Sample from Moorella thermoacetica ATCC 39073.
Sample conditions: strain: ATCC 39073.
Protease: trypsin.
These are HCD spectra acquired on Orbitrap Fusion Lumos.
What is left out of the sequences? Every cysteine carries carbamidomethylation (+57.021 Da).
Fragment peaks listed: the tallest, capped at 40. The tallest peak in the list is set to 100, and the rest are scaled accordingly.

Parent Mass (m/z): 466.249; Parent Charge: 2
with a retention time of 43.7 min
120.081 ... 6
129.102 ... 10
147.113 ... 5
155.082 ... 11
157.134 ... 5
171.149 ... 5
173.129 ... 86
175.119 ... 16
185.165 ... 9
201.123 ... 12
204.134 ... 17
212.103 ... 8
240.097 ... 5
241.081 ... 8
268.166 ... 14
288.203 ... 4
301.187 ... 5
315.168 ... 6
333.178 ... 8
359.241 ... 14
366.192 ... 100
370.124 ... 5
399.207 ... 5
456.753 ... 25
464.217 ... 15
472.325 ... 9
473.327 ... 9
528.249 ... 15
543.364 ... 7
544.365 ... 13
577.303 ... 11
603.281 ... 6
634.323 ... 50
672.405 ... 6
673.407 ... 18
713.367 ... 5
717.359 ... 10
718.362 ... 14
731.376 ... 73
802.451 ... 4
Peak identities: 366.192 y7++ | 173.129 a2+ | 731.376 y7+ | 634.323 y6+ | 204.134 y2+ | 464.217 y4+ | 528.249 int. PGLME | 268.166 int. IPG | 201.123 b2+ | 577.303 y5+ | 155.082 int. PG | 129.102 y1-H2O+ | 333.178 y3+ | 315.168 y3-H2O+ | 147.113 y1+ | 399.207 int. PGLM | 713.367 y7-H2O+
Ranked matches:
  SIPGLMEGK (99%)
Theoretical neutral mass: 930.4845 Da
Share of listed intensity explained: 68%
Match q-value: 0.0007
From protein: Putative K(+)-stimulated pyrophosphate-energized sodium pump 1 (hppA1, Q2RIS7)
Location: 532-540
Precursor neutral mass: 930.483 Da